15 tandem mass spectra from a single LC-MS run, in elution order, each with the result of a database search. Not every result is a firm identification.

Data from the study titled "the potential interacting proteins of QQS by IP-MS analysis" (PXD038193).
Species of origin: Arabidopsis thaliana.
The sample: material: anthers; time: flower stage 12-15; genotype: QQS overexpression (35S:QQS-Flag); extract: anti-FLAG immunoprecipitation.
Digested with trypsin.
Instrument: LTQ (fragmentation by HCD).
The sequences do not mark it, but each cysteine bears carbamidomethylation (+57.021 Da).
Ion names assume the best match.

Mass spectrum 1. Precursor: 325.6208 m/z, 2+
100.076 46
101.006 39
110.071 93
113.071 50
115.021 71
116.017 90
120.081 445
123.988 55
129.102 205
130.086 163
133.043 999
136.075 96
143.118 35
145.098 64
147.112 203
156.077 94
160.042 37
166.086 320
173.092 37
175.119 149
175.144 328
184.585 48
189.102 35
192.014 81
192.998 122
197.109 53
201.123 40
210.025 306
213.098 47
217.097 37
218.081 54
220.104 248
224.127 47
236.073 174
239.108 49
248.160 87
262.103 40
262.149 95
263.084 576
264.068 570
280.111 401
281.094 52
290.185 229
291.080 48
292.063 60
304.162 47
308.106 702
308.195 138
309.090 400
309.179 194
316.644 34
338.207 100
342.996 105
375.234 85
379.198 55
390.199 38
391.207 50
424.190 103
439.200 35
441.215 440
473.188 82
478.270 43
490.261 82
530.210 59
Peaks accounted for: none made
Suggested sequence: unassigned

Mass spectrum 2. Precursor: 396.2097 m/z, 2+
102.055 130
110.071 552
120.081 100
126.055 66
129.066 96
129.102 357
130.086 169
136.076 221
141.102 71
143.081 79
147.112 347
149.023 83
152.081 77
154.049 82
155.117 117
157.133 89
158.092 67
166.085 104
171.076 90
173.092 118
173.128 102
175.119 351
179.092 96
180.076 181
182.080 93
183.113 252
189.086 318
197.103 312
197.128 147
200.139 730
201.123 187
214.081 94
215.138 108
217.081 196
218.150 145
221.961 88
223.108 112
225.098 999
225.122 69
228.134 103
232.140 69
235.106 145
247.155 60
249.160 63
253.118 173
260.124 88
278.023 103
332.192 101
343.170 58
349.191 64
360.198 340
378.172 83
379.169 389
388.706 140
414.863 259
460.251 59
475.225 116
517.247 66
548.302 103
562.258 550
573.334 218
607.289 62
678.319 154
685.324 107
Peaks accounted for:
  147.112 y1 +K
  332.192 y3 +AN
  460.251 y4 +Q
  678.319 y6 +SM
  201.123 b2 +LS
  129.102 y1-H2O
  130.086 y1-NH3
  183.113 b2-H2O
  173.128 a2
Suggested sequence: LSMQANK [75%]; alternatively none of these [25%]

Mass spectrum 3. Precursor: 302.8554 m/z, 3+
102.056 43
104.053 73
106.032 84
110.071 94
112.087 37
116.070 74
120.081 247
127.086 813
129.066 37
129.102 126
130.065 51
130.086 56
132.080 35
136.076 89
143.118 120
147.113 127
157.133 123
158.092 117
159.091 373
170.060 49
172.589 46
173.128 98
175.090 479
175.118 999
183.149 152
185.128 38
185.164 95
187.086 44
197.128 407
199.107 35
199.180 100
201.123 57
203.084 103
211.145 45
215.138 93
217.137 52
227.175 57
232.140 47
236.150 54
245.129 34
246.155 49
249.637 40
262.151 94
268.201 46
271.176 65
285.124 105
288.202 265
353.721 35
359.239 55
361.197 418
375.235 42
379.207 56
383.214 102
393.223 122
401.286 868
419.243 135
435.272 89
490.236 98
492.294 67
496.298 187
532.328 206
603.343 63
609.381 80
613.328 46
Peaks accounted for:
  175.118 y1 +R
  383.214 y3 +AH
  496.298 y4 +I
  609.381 y5 +I
  353.721 y6++ +P
  236.150 y6+++
  201.123 b2 +LS
  158.092 y1-NH3
  173.128 a2
  110.071 imm(H)
  112.087 imm(R-NH3)
Suggested sequence: LSPIIAHR [70%]; alternatively none of these [30%]

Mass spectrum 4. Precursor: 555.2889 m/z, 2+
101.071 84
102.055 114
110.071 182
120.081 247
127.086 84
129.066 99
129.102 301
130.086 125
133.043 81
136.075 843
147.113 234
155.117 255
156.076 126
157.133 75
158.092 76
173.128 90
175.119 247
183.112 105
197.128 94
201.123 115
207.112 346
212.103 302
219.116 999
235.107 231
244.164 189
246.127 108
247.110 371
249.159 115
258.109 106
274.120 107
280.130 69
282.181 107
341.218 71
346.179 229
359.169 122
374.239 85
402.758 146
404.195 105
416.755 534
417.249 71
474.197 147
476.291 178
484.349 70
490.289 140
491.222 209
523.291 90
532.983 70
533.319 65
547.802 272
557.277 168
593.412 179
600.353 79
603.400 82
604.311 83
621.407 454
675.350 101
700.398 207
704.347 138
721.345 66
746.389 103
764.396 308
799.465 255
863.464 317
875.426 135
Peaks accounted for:
  147.113 y1 +K
  374.239 y4 +GGI
  764.396 y8
  863.464 y9 +V
  247.110 b2 +M[Oxidation]V
  346.179 b3 +V
  129.102 y1-H2O
  130.086 y1-NH3
  700.398 y8-CH4SO
  746.389 y8-H2O
  799.465 y9-CH4SO
  183.112 b2-CH4SO
  282.181 b3-CH4SO
  219.116 a2
  523.291 precursor-CH4SO++
Suggested sequence: M[Oxidation]VVGSM[Oxidation]VGGIK [90%]
Formula: C46H84N12O15S2
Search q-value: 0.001

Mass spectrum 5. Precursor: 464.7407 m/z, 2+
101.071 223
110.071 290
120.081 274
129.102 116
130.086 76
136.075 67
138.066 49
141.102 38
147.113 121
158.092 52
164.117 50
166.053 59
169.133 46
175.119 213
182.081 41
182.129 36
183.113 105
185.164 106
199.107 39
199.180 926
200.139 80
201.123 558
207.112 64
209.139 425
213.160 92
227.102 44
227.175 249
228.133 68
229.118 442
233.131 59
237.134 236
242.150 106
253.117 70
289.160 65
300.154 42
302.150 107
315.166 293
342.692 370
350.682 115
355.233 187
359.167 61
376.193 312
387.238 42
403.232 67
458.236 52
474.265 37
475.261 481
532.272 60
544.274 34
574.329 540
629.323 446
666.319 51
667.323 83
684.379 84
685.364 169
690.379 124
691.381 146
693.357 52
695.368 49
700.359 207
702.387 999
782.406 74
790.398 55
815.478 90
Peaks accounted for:
  175.119 y1 +R
  403.232 y3 +VE
  532.272 y4 +E
  629.323 y5 +P
  315.166 y5++
  700.359 y6 +A
  350.682 y6++
  229.118 b2 +DL
  300.154 b3 +A
  158.092 y1-NH3
  201.123 a2
Suggested sequence: DLAPEVER [70%]; alternatively none of these [30%]

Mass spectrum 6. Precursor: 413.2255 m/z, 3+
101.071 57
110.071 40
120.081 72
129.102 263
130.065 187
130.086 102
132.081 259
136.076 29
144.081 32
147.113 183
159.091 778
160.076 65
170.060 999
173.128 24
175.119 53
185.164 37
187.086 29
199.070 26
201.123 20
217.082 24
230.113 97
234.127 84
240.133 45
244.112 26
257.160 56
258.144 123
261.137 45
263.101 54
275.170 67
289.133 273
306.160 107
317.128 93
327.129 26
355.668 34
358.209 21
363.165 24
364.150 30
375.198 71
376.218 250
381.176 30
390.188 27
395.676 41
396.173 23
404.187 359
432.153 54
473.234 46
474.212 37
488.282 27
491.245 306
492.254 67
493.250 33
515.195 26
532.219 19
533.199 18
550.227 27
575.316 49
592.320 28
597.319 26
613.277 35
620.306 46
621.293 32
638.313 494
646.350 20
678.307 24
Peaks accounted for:
  175.119 y1 +R
  375.198 y3 +AE
  488.282 y4 +I
  575.316 y5 +S
  646.350 y6 +A
  493.250 b6
  592.320 b7 +V
  110.071 imm(H)
Suggested sequence: GLHGGAVASIAER [90%]
Formula: C52H88N18O17
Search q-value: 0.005

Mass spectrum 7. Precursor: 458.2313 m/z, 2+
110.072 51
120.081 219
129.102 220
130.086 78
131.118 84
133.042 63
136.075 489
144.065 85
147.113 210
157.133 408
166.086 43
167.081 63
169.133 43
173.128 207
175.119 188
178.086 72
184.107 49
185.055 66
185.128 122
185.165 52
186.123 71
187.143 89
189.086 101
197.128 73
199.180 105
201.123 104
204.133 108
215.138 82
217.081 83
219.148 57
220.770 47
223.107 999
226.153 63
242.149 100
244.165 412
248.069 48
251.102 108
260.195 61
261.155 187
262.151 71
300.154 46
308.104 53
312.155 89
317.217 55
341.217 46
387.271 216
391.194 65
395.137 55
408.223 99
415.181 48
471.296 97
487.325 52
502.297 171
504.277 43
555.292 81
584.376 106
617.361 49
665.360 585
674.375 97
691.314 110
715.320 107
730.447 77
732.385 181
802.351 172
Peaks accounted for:
  175.119 y1 +R
  387.271 y3 +IV
  502.297 y4 +D
  665.360 y5 +Y
  251.102 b2 +SY
  223.107 a2
  136.075 imm(Y)
Suggested sequence: SYYDIVR [60%]; alternatively none of these [40%]

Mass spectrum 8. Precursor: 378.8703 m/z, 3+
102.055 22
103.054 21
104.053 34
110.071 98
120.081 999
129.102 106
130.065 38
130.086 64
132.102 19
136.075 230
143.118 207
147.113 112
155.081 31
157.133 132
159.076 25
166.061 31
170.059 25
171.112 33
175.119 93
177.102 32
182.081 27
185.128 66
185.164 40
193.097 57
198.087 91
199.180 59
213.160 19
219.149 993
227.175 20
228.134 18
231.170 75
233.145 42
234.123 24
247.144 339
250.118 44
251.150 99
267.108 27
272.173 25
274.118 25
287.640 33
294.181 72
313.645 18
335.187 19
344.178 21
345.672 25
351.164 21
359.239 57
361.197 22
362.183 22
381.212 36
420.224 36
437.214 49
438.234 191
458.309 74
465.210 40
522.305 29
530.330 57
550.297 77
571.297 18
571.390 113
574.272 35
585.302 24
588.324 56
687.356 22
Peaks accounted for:
  147.113 y1 +K
  294.181 y2 +F
  381.212 y3 +S
  438.234 y4 +G
  585.302 y5 +F
  251.150 b2 +IH
  247.144 b4++ +EL
  550.297 b5 +G
  129.102 y1-H2O
  130.086 y1-NH3
  420.224 y4-H2O
  362.183 b3-H2O
  522.305 a5
  437.214 HELG internal
  102.055 imm(E)
  110.071 imm(H)
  120.081 imm(F)
Suggested sequence: IHELGFGSFK [99%]
Formula: C54H79N13O14
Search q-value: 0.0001

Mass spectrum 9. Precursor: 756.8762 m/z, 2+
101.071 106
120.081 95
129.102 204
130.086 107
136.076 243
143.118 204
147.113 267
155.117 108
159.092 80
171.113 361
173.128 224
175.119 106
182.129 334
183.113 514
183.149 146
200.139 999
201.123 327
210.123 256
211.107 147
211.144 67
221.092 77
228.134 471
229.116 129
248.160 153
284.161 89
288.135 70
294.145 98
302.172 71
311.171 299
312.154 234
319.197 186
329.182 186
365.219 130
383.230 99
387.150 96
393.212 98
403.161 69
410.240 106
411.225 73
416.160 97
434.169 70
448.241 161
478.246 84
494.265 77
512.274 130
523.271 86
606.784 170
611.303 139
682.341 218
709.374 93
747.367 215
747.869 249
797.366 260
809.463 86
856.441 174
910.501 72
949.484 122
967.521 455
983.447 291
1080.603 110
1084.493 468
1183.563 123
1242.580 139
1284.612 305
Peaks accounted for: none made
Suggested sequence: no reliable match

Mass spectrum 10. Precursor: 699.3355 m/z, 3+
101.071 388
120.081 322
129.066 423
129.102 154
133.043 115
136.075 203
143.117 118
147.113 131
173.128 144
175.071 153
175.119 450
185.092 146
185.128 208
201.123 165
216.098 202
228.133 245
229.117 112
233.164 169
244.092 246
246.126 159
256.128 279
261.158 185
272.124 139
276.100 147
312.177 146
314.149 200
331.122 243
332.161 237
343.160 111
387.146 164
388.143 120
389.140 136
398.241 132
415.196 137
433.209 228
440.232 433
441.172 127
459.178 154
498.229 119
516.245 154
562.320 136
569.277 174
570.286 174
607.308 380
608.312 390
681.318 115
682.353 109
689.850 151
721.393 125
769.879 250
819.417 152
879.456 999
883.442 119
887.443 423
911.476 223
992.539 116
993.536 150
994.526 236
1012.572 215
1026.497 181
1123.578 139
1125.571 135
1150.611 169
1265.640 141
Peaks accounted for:
  175.119 y1 +R
  312.177 y2 +H
  562.320 y4 +HL
  879.456 y7 +PGY
  440.232 y7++
  992.539 y8 +L
  1150.611 y10 +GT
  1265.640 y11 +D
  769.879 y13++ +CL
  819.417 y14++ +V
  883.442 y16++ +GA
  129.066 b2 +GA
  244.092 b3 +D
  331.122 b4 +S
  388.143 b5 +G
  459.178 b6 +A
  441.172 b6-H2O
  101.071 a2
  216.098 a3
  228.133 GAV internal
  133.043 imm(C(cam))
  136.075 imm(Y)
Suggested sequence: GADSGAVCLDGTLPGYHLHR [99%]
Formula: C89H138N28O29S
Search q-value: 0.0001

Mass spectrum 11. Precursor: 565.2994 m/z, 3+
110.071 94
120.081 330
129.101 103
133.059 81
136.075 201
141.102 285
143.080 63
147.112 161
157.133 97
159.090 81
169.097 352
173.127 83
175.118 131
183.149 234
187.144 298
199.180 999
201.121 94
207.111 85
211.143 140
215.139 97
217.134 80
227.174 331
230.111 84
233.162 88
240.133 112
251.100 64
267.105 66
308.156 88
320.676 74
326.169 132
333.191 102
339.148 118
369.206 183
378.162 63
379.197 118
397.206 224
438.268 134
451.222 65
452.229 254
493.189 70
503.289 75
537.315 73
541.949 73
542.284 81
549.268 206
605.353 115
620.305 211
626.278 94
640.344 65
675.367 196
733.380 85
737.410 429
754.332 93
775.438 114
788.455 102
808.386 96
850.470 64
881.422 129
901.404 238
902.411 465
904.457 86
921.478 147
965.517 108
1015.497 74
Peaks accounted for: none made
Suggested sequence: no confident match

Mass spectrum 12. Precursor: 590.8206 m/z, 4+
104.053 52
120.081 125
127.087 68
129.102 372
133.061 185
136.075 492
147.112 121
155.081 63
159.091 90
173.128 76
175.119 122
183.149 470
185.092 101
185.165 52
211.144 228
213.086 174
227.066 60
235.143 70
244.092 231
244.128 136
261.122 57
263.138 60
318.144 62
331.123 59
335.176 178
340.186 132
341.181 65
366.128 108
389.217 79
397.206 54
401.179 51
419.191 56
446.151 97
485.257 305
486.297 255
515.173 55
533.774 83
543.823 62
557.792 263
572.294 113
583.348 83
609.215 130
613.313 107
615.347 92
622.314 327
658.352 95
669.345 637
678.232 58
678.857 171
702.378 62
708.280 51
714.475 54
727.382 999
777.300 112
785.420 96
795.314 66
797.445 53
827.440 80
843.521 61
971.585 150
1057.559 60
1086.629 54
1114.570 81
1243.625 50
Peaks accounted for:
  147.112 y1 +K
  615.347 y6
  702.378 y7 +S
  658.352 b12++
  129.102 y1-H2O
  104.053 imm(M)
Suggested sequence: VHDASIPKPEQLIVMSPSGVQK [60%]; alternatively none of these [40%]
Likely interfering peptide: DQSDYVSIPIEGPYKPPHYR [z=4] - y1 175.119, b2 244.092, b3 331.123, b4 446.151, y4 572.294, b5 609.215, y5 669.345, b6 708.280, b7 795.314, y6 797.445, y8 1057.559, y10 1243.625

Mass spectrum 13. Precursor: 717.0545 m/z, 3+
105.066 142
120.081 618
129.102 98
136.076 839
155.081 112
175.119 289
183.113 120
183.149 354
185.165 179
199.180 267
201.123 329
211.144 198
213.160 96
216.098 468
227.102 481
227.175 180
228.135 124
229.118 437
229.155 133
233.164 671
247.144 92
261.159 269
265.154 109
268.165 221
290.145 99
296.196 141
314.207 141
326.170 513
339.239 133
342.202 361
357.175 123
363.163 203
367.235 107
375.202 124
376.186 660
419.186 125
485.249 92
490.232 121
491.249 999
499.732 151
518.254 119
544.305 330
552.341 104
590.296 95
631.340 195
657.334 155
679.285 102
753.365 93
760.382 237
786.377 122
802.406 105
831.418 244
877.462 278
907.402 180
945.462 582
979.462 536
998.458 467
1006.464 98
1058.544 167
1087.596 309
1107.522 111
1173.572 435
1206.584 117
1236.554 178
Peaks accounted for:
  877.462 y9
  1087.596 y11 +PL
  544.305 y11++
  357.175 b3 +LQD
  129.102 y1-H2O
  136.076 imm(Y)
Suggested sequence: LQDSVTVVGYPLGGDTISVTK [60%]; alternatively none of these [40%]
Likely interfering peptide: LLSLVDLASDDSGK [z=2] - b2 227.175, b3 314.207, y7 679.285, y9 907.402, y10 1006.464, y12 1206.584

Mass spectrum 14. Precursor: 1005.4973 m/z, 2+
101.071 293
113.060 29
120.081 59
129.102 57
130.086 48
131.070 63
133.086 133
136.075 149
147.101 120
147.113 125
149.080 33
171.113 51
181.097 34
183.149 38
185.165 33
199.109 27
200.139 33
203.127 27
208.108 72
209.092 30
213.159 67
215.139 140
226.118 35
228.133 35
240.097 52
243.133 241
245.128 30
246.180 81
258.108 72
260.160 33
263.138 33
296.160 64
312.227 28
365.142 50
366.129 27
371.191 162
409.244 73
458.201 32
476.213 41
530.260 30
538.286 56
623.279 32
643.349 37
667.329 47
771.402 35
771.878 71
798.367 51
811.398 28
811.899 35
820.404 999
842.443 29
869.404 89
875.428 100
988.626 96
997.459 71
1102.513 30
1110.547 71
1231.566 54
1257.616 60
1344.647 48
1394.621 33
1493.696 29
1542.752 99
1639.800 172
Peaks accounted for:
  147.113 y1 +K
  246.180 y2 +V
  409.244 y3 +Y
  538.286 y4 +E
  667.329 y5 +E
  798.367 y6 +M
  869.404 y7 +A
  997.459 y8 +Q
  1110.547 y9 +L
  1257.616 y10 +F
  1344.647 y11 +S
  1542.752 y13 +PT
  771.878 y13++
  1639.800 y14 +P
  820.404 y14++
  243.133 b2 +IE
  371.191 b3 +Q
  129.102 y1-H2O
  130.086 y1-NH3
  811.398 y14-H2O++
  875.428 y15-H2O++
  215.139 a2
  171.113 PT-CO internal
  181.097 PT-H2O internal
  199.109 PT internal
  226.118 QP internal
  240.097 EQ-H2O internal
  258.108 EQ internal
  263.138 YV internal
  296.160 PPT internal
  530.260 PPTSF internal
  101.071 imm(Q)
  120.081 imm(F)
  136.075 imm(Y)
  811.899 y14-H2O++ iso1
Suggested sequence: IEQPPTSFLQAMEEYVK [99%]
Formula: C91H140N20O29S
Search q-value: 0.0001

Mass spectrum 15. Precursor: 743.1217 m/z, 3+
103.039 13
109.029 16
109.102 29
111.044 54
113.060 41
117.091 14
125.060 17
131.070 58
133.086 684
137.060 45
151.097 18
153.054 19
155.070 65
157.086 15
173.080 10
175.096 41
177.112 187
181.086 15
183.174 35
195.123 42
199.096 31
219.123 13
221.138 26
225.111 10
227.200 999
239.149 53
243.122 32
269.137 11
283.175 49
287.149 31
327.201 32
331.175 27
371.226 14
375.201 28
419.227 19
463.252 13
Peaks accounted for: none made
Suggested sequence: no reliable match